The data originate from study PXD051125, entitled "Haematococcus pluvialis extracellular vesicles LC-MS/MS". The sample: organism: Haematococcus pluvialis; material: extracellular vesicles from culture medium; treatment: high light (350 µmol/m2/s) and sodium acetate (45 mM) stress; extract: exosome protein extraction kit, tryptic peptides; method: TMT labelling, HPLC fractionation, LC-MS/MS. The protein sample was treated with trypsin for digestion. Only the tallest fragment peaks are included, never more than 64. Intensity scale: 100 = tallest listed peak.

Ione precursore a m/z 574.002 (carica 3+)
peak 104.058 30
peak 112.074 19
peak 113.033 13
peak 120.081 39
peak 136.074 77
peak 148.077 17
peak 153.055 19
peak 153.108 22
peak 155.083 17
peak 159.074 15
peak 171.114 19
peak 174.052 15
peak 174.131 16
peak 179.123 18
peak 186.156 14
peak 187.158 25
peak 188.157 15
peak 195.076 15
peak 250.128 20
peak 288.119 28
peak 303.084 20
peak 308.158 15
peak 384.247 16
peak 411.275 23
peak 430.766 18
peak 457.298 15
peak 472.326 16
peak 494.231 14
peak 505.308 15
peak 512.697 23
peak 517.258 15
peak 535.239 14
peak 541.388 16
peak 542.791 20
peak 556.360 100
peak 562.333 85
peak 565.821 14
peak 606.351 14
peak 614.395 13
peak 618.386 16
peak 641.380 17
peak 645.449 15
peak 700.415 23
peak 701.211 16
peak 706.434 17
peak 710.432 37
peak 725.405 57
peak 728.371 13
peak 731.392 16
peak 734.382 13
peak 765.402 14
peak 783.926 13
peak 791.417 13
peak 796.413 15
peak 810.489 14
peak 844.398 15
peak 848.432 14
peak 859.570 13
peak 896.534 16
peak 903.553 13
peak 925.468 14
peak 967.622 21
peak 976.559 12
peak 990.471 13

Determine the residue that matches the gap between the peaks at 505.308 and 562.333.
For a gap of 57.025, the match is glycine (G), with residue mass 57.021.

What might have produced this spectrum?
[TMT6plex]-NLVPGVSVYGEK[TMT6plex] (confidence 98%)

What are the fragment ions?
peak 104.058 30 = ?
peak 112.074 19 = ?
peak 113.033 13 = ?
peak 120.081 39 = ?
peak 136.074 77 = immonium Y
peak 148.077 17 = ?
peak 153.055 19 = ?
peak 153.108 22 = ?
peak 155.083 17 = ?
peak 159.074 15 = ?
peak 171.114 19 = ?
peak 174.052 15 = ?
peak 174.131 16 = ?
peak 179.123 18 = ?
peak 186.156 14 = ?
peak 187.158 25 = ?
peak 188.157 15 = ?
peak 195.076 15 = ?
peak 250.128 20 = ?
peak 288.119 28 = ?
peak 303.084 20 = ?
peak 308.158 15 = ?
peak 384.247 16 = ?
peak 411.275 23 = ?
peak 430.766 18 = ?
peak 457.298 15 = b2
peak 472.326 16 = ?
peak 494.231 14 = ?
peak 505.308 15 = y2
peak 512.697 23 = ?
peak 517.258 15 = ?
peak 535.239 14 = ?
peak 541.388 16 = ?
peak 542.791 20 = ?
peak 556.360 100 = b3
peak 562.333 85 = y3
peak 565.821 14 = ?
peak 606.351 14 = ?
peak 614.395 13 = ?
peak 618.386 16 = ?
peak 641.380 17 = ?
peak 645.449 15 = ?
peak 700.415 23 = ?
peak 701.211 16 = ?
peak 706.434 17 = ?
peak 710.432 37 = b5
peak 725.405 57 = y4
peak 728.371 13 = ?
peak 731.392 16 = ?
peak 734.382 13 = ?
peak 765.402 14 = ?
peak 783.926 13 = ?
peak 791.417 13 = ?
peak 796.413 15 = ?
peak 810.489 14 = ?
peak 844.398 15 = ?
peak 848.432 14 = ?
peak 859.570 13 = ?
peak 896.534 16 = b7
peak 903.553 13 = ?
peak 925.468 14 = ?
peak 967.622 21 = ?
peak 976.559 12 = ?
peak 990.471 13 = ?